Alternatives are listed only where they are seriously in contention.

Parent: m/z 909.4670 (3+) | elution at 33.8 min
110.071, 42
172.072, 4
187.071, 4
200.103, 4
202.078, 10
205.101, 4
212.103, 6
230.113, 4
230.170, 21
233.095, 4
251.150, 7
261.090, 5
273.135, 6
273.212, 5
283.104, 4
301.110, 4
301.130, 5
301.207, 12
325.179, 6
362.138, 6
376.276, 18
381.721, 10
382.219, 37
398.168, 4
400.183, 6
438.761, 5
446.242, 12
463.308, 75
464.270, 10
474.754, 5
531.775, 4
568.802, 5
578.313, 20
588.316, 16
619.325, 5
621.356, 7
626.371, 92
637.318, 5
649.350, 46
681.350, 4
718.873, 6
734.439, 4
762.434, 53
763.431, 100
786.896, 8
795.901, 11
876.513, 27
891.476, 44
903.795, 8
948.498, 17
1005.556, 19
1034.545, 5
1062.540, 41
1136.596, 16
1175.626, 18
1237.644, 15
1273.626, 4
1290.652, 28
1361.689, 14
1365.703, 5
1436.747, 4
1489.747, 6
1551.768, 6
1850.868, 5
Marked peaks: y1 +K[+229.1629] at 376.276, y2 +S at 463.308, y3 +Y at 626.371, y4 +H at 763.431, y4 2+ at 382.219, y5 +I at 876.513, y5 2+ at 438.761, y6 +E at 1005.556, y7 +M at 1136.596, y7 2+ at 568.802, y8 +T at 1237.644, y8 2+ at 619.325, y9 +Q at 1365.703, y10 +A at 1436.747, y10 2+ at 718.873, y11 +D at 1551.768, b1 +[+229.1629]-A at 301.207, b2 +Y at 464.270, b3 +N at 578.313, b4 +A at 649.350, b5 +L at 762.434, b6 +E at 891.476, b7 +G at 948.498, b8 +N at 1062.540, b9 +I at 1175.626, b10 +D at 1290.652, b11 +A at 1361.689, b12 +Q at 1489.747, b15 +TME at 1850.868, b10-NH3 at 1273.626, a1 at 273.212, a4 at 621.356, a5 at 734.439, a8 at 1034.545, p-NH3 3+ at 903.795, internal-GN at 172.072, internal-EG at 187.071, internal-AQ at 200.103, internal-TM-CO at 205.101, internal-QT-H2O at 212.103, internal-QT at 230.113, internal-TM at 233.095, internal-IH at 251.150, internal-ME at 261.090, internal-HY-CO at 273.135, internal-HY at 301.130, internal-TME at 362.138, internal-GNID at 400.183, imm. H at 110.071, intact tag at 230.170
Candidates, best first:
1. [+229.1629]-AYNALEGNIDAQTMEIHYSK[+229.1629] | 0.99
Modified residues: a TMT 6/10/11-plex tag on the N-terminus and a TMT 6/10/11-plex tag on K20
Calculated mass: 2725.3787 Da
Mass error: +0.2 ppm
Intensity explained: 90%
Bonds covered: 19 of 19
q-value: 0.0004
Observed mass: 2725.379 Da

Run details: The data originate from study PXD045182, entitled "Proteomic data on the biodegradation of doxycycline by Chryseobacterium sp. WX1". Source organism: Chryseobacterium sp. P567. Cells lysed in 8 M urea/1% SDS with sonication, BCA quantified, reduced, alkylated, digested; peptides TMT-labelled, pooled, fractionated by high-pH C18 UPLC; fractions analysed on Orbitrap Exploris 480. Proteins were cut into peptides with trypsin. Measured on Orbitrap Exploris 480 (HCD).